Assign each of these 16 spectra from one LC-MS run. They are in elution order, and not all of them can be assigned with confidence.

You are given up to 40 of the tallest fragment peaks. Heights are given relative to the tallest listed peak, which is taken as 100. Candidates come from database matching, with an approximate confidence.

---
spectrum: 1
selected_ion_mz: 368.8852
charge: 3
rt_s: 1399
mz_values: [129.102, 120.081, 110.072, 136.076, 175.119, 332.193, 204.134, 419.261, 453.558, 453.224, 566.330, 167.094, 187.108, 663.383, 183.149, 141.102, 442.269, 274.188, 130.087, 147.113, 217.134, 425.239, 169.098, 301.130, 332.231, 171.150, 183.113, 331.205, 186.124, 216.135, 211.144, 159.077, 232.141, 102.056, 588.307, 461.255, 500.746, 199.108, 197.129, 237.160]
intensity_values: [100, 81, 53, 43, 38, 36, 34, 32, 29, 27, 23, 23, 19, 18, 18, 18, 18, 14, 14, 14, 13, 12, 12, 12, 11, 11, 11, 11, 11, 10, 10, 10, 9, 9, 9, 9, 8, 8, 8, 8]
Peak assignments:
m/z 204.13: y1
m/z 332.23: y2
m/z 419.26: y3
m/z 566.33: y4
m/z 663.38: y5
m/z 332.19: y5^2
m/z 442.27: b4
m/z 186.12: y1-H2O
m/z 187.11: y1-NH3
m/z 211.14: b2-NH3
m/z 425.24: b4-NH3
m/z 120.08: immonium F
Possible identities:
#1 KVVDPFSKK[Carbamidomethyl] (prob. 0.45)
#2 KVVDPFSK[Carbamidomethyl]K (prob. 0.30)

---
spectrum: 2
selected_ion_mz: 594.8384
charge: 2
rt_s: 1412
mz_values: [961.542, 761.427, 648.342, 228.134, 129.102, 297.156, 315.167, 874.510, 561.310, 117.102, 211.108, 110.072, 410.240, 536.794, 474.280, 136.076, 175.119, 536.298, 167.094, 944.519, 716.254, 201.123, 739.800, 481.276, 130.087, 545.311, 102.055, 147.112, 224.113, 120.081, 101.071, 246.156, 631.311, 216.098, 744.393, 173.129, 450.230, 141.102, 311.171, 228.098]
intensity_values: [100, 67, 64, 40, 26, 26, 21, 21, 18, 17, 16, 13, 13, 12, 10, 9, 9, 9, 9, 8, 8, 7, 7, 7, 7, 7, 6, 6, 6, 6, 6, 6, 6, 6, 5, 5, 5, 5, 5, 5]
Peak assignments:
m/z 175.12: y1
m/z 474.28: y4
m/z 561.31: y5
m/z 648.34: y6
m/z 761.43: y7
m/z 874.51: y8
m/z 961.54: y9
m/z 481.28: y9^2
m/z 228.13: b2
m/z 315.17: b3
m/z 631.31: y6-NH3
m/z 744.39: y7-NH3
m/z 944.52: y9-NH3
m/z 536.30: y10-H2O^2
m/z 536.79: y10-NH3^2
m/z 211.11: b2-NH3
m/z 297.16: b3-H2O
m/z 410.24: b4-H2O
m/z 173.13: SI-CO internal
m/z 201.12: SI internal
m/z 216.10: QS internal
m/z 101.07: immonium Q
Possible identities:
#1 VQSILSSGGK[Carbamidomethyl]R (prob. 0.70)

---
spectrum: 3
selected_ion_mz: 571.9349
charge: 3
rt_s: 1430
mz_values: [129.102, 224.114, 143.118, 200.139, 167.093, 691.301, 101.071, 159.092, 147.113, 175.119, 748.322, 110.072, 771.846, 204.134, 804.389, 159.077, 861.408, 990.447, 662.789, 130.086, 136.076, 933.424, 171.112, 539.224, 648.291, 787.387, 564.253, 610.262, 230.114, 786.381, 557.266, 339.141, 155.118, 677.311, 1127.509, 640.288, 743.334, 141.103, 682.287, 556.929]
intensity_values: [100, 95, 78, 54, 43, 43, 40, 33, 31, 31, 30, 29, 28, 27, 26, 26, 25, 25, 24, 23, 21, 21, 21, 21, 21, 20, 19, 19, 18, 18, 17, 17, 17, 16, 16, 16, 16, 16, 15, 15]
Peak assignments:
m/z 175.12: y1
m/z 557.27: b5-H2O
m/z 101.07: immonium Q
Possible identities:
#1 TSC[Carbamidomethyl]ILQFSETQGEGR with an M+1 precursor (prob. 0.30)
#2 TRHQREGDGTGGEGTR (prob. 0.15)
#3 TSC[Carbamidomethyl]ILQFSETQ[Deamidated]GEGR (prob. 0.05)

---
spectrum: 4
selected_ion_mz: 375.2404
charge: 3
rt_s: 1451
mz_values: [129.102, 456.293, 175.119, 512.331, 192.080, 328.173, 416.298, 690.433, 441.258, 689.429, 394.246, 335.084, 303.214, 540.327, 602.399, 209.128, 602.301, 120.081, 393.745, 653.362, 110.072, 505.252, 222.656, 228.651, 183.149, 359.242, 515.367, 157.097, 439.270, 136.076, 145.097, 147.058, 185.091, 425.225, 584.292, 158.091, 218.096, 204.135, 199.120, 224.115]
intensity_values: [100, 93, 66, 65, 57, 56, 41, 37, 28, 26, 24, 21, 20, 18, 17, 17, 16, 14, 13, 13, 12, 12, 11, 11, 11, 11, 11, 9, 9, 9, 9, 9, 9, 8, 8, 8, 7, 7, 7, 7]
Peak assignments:
m/z 175.12: y1
m/z 359.24: y3
m/z 456.29: y4
m/z 228.65: y4^2
m/z 441.26: b3
m/z 540.33: b4
m/z 158.09: y1-NH3
m/z 439.27: y4-NH3
m/z 512.33: a4
Possible identities:
#1 [Carbamidomethyl]-RLNVKPLAR (prob. 0.60)

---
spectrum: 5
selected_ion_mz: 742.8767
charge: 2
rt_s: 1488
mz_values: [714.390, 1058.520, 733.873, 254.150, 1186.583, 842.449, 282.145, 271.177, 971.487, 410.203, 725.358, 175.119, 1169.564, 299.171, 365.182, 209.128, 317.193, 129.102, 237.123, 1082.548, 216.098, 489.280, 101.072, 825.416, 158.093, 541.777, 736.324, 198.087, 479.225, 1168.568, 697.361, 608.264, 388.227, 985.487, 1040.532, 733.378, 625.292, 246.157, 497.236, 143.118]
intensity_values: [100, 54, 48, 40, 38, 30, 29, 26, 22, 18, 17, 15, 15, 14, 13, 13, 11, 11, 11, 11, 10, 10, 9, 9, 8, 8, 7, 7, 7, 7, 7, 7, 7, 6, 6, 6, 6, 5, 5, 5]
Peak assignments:
m/z 175.12: y1
m/z 246.16: y2
m/z 317.19: y3
m/z 388.23: y4
m/z 489.28: y5
m/z 714.39: y7
m/z 842.45: y8
m/z 971.49: y9
m/z 1058.52: y10
m/z 1186.58: y11
m/z 299.17: b2
m/z 1168.57: b10
m/z 697.36: y7-NH3
m/z 825.42: y8-NH3
m/z 1169.56: y11-NH3
m/z 282.15: b2-NH3
m/z 410.20: b3-NH3
m/z 497.24: b4-NH3
m/z 625.29: b5-H2O
m/z 158.09: a1
m/z 271.18: a2
m/z 733.87: p-H2O^2
m/z 198.09: QS-H2O internal
m/z 216.10: QS internal
m/z 101.07: immonium Q
Possible identities:
#1 [Carbamidomethyl]-QLQSEQPQTAAAR (prob. 0.30)

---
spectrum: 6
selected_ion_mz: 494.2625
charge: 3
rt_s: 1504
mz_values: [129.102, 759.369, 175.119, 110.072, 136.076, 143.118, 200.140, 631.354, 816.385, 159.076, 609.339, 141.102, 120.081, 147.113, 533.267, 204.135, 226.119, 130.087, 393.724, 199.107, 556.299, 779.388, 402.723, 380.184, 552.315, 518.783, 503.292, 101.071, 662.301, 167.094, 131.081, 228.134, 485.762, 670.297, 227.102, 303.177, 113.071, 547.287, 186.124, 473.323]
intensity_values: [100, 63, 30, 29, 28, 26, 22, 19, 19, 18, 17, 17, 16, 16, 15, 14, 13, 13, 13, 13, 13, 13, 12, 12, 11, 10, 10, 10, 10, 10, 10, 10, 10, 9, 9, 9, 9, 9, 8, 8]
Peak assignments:
m/z 175.12: y1
m/z 303.18: y2
m/z 533.27: y4
m/z 759.37: y6
m/z 380.18: y6^2
m/z 186.12: b1
m/z 609.34: b5
m/z 101.07: immonium Q
Possible identities:
#1 [Carbamidomethyl]-KPTPQIPETEQR (prob. 0.35)
#2 K[Carbamidomethyl]PTPQIPETEQR (prob. 0.15)

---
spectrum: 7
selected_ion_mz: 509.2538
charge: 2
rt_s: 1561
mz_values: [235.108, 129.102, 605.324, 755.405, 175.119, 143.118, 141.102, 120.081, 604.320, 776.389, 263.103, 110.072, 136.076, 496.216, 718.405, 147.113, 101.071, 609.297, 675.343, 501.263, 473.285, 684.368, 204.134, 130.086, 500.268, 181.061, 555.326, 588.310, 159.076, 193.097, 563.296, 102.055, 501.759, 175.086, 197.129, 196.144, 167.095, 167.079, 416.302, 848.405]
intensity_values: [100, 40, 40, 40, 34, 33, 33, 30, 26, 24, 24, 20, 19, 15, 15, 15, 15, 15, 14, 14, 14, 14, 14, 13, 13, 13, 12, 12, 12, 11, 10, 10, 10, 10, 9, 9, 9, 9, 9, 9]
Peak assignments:
m/z 147.11: y1
m/z 555.33: y4
m/z 684.37: y5
m/z 755.41: y6
m/z 263.10: b2
m/z 129.10: y1-H2O
m/z 130.09: y1-NH3
m/z 235.11: a2
m/z 496.22: AETH[Carbamidomethyl] internal
m/z 102.06: immonium E
m/z 110.07: immonium H
m/z 120.08: immonium F
Possible identities:
#1 DFAETH[Carbamidomethyl]IK (prob. 0.70)

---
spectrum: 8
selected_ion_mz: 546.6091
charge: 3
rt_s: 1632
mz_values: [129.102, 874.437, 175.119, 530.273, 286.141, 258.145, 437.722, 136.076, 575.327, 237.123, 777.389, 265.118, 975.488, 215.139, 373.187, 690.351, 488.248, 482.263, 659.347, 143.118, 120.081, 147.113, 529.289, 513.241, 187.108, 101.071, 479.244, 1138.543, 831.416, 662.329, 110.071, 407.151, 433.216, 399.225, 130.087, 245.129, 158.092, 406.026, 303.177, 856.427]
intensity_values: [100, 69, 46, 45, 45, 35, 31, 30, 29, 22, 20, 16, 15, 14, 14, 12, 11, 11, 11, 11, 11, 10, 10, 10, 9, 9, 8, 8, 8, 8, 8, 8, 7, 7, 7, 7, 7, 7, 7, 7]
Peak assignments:
m/z 175.12: y1
m/z 575.33: y5
m/z 690.35: y6
m/z 777.39: y7
m/z 874.44: y8
m/z 437.72: y8^2
m/z 975.49: y9
m/z 488.25: y9^2
m/z 1138.54: y10
m/z 286.14: b2
m/z 399.23: b3
m/z 158.09: y1-NH3
m/z 856.43: y8-H2O
m/z 479.24: y9-H2O^2
m/z 482.26: b4-H2O
m/z 129.10: a1
m/z 258.15: a2
m/z 215.14: IT internal
m/z 237.12: TY-CO internal
m/z 265.12: TY internal
m/z 101.07: immonium Q
m/z 136.08: immonium Y
Possible identities:
#1 [Carbamidomethyl]-VEITYTPSDGSQKR (prob. 0.50)
#2 VE[Carbamidomethyl]ITYTPSDGSQKR (prob. 0.25)

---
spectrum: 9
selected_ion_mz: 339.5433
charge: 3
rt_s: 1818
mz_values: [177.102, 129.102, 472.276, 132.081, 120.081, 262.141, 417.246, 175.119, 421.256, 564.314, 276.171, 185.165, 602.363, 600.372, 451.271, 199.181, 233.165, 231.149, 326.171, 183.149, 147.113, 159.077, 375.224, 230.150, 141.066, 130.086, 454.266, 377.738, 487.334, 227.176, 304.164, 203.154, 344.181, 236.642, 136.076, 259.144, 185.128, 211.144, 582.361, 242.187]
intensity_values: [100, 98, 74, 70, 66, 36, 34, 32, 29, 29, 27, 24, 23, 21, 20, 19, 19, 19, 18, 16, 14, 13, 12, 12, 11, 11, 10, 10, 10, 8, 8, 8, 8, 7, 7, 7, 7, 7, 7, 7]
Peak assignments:
m/z 147.11: y1
m/z 262.14: y2
m/z 375.22: y3
m/z 472.28: y4
m/z 236.64: y4^2
m/z 600.37: y5
m/z 304.16: b2
m/z 417.25: b3
m/z 129.10: y1-H2O
m/z 130.09: y1-NH3
m/z 454.27: y4-H2O
m/z 582.36: y5-H2O
m/z 177.10: a1
m/z 276.17: a2
m/z 183.15: PI-CO internal
m/z 211.14: PI internal
m/z 242.19: IK internal
m/z 326.17: PID internal
m/z 120.08: immonium F
Possible identities:
#1 [Carbamidomethyl]-FVIKPIDK (prob. 0.75)

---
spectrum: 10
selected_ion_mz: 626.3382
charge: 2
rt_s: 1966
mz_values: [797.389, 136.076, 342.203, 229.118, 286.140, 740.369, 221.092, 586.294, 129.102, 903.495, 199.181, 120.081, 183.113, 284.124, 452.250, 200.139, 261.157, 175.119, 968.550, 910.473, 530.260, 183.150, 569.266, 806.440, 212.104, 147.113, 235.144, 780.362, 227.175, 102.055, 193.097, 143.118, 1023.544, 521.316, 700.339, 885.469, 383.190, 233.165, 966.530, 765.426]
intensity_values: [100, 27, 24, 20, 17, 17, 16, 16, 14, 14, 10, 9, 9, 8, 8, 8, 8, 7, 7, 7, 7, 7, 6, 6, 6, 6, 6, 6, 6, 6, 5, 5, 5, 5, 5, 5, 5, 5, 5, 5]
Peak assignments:
m/z 175.12: y1
m/z 586.29: y4
m/z 700.34: y5
m/z 797.39: y6
m/z 910.47: y7
m/z 229.12: b2
m/z 342.20: b3
m/z 569.27: y4-NH3
m/z 780.36: y6-NH3
m/z 199.18: II-CO internal
m/z 212.10: PN internal
m/z 227.18: II internal
Possible identities:
#1 IDIIPNPQE[Carbamidomethyl]R (prob. 0.70)

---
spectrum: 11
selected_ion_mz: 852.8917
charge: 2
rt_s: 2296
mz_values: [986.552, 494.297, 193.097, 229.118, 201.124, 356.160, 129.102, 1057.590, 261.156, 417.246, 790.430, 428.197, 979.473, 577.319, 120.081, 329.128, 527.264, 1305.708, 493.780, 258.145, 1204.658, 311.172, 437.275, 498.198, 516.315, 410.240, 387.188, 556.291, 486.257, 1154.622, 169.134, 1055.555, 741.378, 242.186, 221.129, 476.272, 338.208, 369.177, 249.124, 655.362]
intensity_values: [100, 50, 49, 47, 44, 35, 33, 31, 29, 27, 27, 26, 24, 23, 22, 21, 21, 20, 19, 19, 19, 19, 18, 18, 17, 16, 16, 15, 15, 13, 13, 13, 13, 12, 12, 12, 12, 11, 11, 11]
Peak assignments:
m/z 979.47: y9
m/z 498.20: b3
m/z 129.10: y1-H2O
m/z 193.10: a1
m/z 356.16: a2
m/z 120.08: immonium F
Possible identities:
#1 [Carbamidomethyl]-YYNVEPLDFDGTSK (prob. 0.40)

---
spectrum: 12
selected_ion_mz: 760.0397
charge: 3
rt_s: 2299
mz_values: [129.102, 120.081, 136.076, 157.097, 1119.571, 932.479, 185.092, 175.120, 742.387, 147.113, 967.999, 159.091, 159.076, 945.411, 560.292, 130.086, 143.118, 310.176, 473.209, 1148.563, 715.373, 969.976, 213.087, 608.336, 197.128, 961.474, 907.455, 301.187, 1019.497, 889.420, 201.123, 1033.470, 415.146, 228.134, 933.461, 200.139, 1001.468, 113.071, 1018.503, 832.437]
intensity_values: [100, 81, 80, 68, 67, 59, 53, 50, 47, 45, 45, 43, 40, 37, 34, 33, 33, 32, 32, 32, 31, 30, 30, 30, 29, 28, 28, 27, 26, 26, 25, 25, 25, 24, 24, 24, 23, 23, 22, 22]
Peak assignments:
m/z 147.11: y1
m/z 310.18: y2
m/z 608.34: y5
m/z 1119.57: y9
m/z 560.29: y9^2
m/z 932.48: y15^2
m/z 185.09: b2
m/z 415.15: b4
m/z 945.41: b8
m/z 473.21: b8^2
m/z 129.10: y1-H2O
m/z 130.09: y1-NH3
m/z 157.10: a2
m/z 136.08: immonium Y
Possible identities:
#1 SPDDPNRYITPD[Carbamidomethyl]ELANLYK (prob. 0.20)
#2 SPDDPNRYITPDE[Carbamidomethyl]LANLYK (prob. 0.20)

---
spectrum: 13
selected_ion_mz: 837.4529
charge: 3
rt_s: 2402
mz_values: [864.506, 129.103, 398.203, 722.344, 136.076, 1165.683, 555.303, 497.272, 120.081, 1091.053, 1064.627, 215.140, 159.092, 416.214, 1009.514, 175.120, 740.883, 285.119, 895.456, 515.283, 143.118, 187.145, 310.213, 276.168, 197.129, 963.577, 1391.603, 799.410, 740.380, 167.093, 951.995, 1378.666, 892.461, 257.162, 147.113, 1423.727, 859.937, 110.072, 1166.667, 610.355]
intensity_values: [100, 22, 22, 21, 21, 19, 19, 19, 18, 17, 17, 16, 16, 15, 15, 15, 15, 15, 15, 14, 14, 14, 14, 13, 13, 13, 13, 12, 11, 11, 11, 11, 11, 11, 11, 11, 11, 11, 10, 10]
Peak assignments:
m/z 175.12: y1
m/z 276.17: y2
m/z 555.30: y5
m/z 864.51: y8
m/z 963.58: y9
m/z 1064.63: y10
m/z 1165.68: y11
m/z 892.46: y17^2
m/z 416.21: b5
m/z 515.28: b6
m/z 285.12: b4-H2O
m/z 398.20: b5-H2O
m/z 497.27: b6-H2O
m/z 610.36: b7-H2O
m/z 187.15: TL-CO internal
m/z 197.13: VP internal
m/z 215.14: TL internal
m/z 310.21: VPL internal
m/z 110.07: immonium H
Possible identities:
#1 SGGTLVLVGLGS[Formyl]EM[Oxidation]TTVPLVHAATR (prob. 0.30)

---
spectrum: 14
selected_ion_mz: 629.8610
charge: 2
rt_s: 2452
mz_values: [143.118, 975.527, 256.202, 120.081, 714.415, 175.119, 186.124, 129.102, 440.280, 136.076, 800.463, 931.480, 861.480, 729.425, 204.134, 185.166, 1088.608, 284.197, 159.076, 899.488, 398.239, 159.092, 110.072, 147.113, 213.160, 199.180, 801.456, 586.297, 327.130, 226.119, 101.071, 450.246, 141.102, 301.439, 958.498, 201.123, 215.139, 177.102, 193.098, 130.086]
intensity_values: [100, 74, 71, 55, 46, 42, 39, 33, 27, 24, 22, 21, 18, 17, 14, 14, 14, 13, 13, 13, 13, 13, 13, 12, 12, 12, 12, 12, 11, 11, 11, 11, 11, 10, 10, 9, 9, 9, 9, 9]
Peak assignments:
m/z 175.12: y1
m/z 714.42: y6
m/z 861.48: y7
m/z 975.53: y8
m/z 1088.61: y9
m/z 284.20: b2
m/z 398.24: b3
m/z 958.50: y8-NH3
m/z 143.12: a1
m/z 256.20: a2
m/z 185.17: IV-CO internal
m/z 213.16: IV internal
m/z 215.14: TI internal
m/z 120.08: immonium F
Possible identities:
#1 [Carbamidomethyl]-LLNFPTIVER (prob. 0.80)

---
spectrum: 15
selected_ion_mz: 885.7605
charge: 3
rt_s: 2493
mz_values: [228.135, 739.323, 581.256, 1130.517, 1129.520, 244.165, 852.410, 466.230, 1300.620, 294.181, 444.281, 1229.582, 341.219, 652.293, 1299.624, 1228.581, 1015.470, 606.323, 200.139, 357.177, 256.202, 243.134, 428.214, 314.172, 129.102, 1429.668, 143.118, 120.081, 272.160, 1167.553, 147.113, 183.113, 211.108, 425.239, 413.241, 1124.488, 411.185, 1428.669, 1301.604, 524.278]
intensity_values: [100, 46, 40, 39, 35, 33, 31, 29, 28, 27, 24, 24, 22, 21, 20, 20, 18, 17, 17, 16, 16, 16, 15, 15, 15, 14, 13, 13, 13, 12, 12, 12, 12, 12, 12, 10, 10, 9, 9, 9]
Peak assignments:
m/z 147.11: y1
m/z 1167.55: y11
m/z 413.24: b3
m/z 129.10: y1-H2O
m/z 143.12: a1
m/z 256.20: a2
m/z 120.08: immonium F
Possible identities:
#1 [Carbamidomethyl]-LLEAGEDFSLGDALDSSSSSQTIQK (prob. 0.20)
#2 LLE[Carbamidomethyl]AGEDFSLGDALDSSSSSQTIQK (prob. 0.15)

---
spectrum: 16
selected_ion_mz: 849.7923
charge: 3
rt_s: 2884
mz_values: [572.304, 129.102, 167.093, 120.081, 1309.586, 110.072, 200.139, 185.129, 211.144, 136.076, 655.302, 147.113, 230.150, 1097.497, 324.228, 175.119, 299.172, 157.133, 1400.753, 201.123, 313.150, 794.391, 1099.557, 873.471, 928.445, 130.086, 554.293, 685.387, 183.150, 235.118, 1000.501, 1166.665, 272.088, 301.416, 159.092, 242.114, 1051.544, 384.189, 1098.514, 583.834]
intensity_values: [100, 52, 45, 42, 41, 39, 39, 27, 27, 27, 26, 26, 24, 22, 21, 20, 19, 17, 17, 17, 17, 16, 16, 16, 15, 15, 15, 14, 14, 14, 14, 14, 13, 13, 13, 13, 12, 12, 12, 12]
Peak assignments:
m/z 175.12: y1
m/z 1097.50: y10
m/z 1309.59: y12
m/z 655.30: y12^2
m/z 928.45: y17^2
m/z 185.13: b2
m/z 157.13: a2
m/z 324.23: PLL internal
m/z 120.08: immonium F
Possible identities:
#1 ALAPLLLAFVTKPN[Deamidated]GALESC[Carbamidomethyl]SFAR (prob. 0.50)

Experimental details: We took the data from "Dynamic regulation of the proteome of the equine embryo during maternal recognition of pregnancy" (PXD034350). The sample analysed here came from Equus caballus. Embryo samples concentrated on 10K Amicon filters, short SDS-PAGE, in-gel reduction, alkylation, LysC and trypsin digestion; nano-LC on a 50 cm C18 EasySpray column coupled to a Q Exactive HF-X, data-dependent acquisition, MaxQuant analysis. Recorded for this sample: material: embryo (conceptus). The sample was digested using trypsin. Fragmentation was done with HCD.